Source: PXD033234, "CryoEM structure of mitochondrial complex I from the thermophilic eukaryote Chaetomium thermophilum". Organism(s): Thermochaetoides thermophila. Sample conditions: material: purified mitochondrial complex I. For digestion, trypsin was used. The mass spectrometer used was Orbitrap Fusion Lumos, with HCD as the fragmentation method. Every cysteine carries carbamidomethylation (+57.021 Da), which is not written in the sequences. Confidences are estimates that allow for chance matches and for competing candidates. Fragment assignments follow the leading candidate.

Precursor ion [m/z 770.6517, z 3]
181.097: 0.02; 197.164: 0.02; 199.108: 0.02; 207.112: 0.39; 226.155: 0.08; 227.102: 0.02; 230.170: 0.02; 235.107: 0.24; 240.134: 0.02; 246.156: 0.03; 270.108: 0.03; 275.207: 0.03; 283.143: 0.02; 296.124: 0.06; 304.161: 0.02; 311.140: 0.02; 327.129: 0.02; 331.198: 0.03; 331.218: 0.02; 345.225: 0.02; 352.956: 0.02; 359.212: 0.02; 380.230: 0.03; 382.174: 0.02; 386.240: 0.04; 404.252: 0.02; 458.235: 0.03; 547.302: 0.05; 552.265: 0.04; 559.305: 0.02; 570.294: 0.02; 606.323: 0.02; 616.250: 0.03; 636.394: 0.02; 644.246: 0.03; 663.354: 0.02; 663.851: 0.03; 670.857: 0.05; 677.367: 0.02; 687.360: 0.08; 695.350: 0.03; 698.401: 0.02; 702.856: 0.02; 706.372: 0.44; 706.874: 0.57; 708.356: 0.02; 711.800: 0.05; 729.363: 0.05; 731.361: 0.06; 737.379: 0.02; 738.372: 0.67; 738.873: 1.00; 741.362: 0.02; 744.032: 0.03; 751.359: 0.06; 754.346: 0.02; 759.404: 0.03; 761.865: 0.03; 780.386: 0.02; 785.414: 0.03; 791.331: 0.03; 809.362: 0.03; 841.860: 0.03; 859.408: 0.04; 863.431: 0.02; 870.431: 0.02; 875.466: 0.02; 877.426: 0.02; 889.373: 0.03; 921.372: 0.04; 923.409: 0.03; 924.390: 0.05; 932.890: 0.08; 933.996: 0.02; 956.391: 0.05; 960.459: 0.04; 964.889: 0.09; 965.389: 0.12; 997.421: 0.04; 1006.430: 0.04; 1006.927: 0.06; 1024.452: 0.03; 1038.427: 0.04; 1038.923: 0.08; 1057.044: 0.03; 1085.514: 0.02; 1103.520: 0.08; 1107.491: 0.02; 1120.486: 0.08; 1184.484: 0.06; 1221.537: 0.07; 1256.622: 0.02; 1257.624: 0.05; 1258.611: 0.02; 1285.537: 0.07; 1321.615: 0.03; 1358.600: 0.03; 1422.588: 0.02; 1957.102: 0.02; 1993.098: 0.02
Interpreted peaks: 246.156 is y2 +AR; 345.225 is y3 +V; 547.302 is y5 +AM; 751.359 is y7 +GM[Oxidation]; 923.409 is y9 +GD; 1024.452 is y10 +T; 1184.484 is y11 +C; 1285.537 is y12 +T; 1422.588 is y13 +H; 711.800 is y13 2+; 921.372 is y17 2+; 964.889 is y18 2+ +S; 1038.427 is y19 2+ +F; 235.107 is b2 +AY; 382.174 is b3 +F; 687.360 is y7-CH4SO; 859.408 is y9-CH4SO; 960.459 is y10-CH4SO; 1120.486 is y11-CH4SO; 1221.537 is y12-CH4SO; 1358.600 is y13-CH4SO; 889.373 is y17-CH4SO 2+; 932.890 is y18-CH4SO 2+; 1006.430 is y19-CH4SO 2+; 207.112 is a2; 965.389 is y18 2+ M+1; 1006.927 is y19-CH4SO 2+ M+1; 1038.923 is y19 2+ M+1
First choice: AYFSCTSAHTCTGDGM[Oxidation]AMVAR, 98%
Mods: oxidation on M16; Molecular formula: C93H144N28O33S4; Intensity explained: 30%; Cleavages seen: 12 of 20; Protein: Succinate dehydrogenase [ubiquinone] flavoprotein subunit, mitochondrial (CTHT_0057970, G0SCP6); Protein's organism: Chaetomium thermophilum